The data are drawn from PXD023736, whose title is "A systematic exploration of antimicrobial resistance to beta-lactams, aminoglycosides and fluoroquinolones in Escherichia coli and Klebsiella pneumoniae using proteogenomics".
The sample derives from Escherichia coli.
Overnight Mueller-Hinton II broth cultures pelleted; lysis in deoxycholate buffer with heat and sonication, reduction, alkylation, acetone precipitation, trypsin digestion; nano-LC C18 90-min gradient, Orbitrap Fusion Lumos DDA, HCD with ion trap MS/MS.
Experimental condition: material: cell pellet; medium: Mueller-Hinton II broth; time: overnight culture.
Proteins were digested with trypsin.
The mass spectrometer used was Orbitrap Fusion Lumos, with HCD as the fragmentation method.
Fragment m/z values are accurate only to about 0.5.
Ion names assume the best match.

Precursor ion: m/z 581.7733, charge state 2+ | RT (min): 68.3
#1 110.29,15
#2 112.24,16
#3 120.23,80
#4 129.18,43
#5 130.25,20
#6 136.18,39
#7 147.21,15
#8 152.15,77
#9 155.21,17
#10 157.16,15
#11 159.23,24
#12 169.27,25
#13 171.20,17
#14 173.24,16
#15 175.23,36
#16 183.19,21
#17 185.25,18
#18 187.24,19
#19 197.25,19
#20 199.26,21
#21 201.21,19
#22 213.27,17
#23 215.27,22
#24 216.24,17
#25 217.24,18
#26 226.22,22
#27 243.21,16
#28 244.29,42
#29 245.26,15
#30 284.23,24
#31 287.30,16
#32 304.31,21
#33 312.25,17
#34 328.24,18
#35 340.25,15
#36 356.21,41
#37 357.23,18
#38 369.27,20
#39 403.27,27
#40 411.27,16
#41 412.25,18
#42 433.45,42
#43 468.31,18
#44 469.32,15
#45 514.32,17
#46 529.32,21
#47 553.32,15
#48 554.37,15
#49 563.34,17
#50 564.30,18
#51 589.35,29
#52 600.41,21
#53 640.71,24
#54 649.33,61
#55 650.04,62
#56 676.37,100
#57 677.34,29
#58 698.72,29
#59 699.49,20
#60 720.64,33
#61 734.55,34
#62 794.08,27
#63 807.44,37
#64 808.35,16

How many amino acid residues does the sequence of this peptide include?
It has 9 residues.

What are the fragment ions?
mz,ion
175.23,y1
304.31,y2
403.27,y3
589.35,y4
676.37,y5
807.44,y6
243.21,b2
356.21,b3
157.16,y1-H2O
328.24,a3
159.23,imm W
677.34,y5 13C
808.35,y6 13C

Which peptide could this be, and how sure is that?
1. (pyro)-QMLMSWVER [firm]

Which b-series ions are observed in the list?
b2 and b3.

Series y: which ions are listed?
y1, y2, y3, y4, y5 and y6.

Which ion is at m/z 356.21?
At m/z 356.21: b3, corresponding to the first 3 residues (QML), charge 1+.